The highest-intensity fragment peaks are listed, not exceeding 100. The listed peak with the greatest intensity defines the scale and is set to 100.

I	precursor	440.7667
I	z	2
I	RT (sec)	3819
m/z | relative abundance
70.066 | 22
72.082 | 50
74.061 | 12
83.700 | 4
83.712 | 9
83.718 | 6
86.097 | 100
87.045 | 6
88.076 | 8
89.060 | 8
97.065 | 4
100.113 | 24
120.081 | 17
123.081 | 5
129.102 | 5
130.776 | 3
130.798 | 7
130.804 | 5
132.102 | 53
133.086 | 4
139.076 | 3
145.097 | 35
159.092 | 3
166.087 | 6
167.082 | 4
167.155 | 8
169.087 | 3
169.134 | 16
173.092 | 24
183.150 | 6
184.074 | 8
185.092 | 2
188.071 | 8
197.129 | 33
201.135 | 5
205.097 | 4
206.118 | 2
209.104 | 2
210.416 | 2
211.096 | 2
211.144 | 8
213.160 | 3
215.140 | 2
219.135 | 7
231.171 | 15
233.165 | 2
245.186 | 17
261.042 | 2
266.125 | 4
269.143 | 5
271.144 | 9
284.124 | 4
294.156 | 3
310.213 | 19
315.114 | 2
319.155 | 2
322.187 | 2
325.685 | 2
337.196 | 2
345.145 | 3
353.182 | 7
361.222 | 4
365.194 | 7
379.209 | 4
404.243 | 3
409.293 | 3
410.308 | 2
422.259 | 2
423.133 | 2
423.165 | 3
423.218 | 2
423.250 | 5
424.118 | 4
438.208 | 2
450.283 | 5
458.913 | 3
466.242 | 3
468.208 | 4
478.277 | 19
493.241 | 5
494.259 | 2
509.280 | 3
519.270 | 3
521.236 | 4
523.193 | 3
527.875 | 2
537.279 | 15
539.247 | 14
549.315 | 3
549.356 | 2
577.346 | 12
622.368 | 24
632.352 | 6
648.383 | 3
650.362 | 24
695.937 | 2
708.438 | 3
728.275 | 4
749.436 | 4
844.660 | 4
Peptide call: AHLGSALVL
Estimated confidence: fair, 65%
Close rivals: TAVGHALVL (speculative, 35%)
Different peptides fit this precursor.
Identified fragments, assuming the first:
imm. L/I 86.097
y1 132.102
imm. V 72.082
b7 650.362
a7 622.368
b6 537.279
y2 231.171
b7-H2O 632.352
b6++ 269.143
b4 379.209
b8 749.436
b6-H2O 519.270
y2-H2O 213.160
b5 466.242
a6 509.280
b7++ 325.685
b2 209.104
b3 322.187

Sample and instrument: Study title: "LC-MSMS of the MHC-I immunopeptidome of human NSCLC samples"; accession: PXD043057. Species sampled: Homo sapiens. No protease was used to prepare these peptides. MS instrument: orbitrap.